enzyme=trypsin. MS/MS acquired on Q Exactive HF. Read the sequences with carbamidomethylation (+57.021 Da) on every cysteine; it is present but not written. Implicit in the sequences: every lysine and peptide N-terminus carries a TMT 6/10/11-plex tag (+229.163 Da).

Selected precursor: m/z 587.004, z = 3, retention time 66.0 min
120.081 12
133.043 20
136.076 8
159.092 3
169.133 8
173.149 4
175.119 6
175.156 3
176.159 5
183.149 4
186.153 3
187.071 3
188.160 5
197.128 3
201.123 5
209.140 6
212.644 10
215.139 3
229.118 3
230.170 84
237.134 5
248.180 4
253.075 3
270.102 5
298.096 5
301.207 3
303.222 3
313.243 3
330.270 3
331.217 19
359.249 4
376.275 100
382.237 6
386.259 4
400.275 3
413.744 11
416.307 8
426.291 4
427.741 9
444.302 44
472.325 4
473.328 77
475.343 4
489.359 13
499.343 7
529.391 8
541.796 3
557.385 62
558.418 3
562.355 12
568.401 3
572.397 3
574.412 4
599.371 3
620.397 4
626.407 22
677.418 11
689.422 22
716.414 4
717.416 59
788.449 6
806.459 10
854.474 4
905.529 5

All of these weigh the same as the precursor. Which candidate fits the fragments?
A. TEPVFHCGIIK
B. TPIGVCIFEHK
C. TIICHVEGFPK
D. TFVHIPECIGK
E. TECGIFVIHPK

Answer C: TIICHVEGFPK. b and y ions matched: 3 for A, 2 for B, 13 for C, 2 for D and 3 for E.

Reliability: 99%
Peak assignments:
m/z 376.275: y1 +K
m/z 473.328: y2 +P
m/z 620.397: y3 +F
m/z 677.418: y4 +G
m/z 806.459: y5 +E
m/z 905.529: y6 +V
m/z 331.217: b1 +T
m/z 444.302: b2 +I
m/z 557.385: b3 +I
m/z 717.416: b4 +C
m/z 854.474: b5 +H
m/z 427.741: b5^2
m/z 541.796: b7^2 +VE
m/z 359.249: y1-NH3
m/z 788.449: y5-H2O
m/z 426.291: b2-H2O
m/z 303.222: a1
m/z 416.307: a2
m/z 529.391: a3
m/z 689.422: a4
m/z 187.071: EG internal
m/z 201.123: VE-CO internal
m/z 209.140: HV-CO internal
m/z 229.118: VE internal
m/z 237.134: HV internal
m/z 270.102: CH-CO internal
m/z 298.096: CH internal
m/z 120.081: F immonium
m/z 133.043: C(cam) immonium
m/z 230.170: tag ion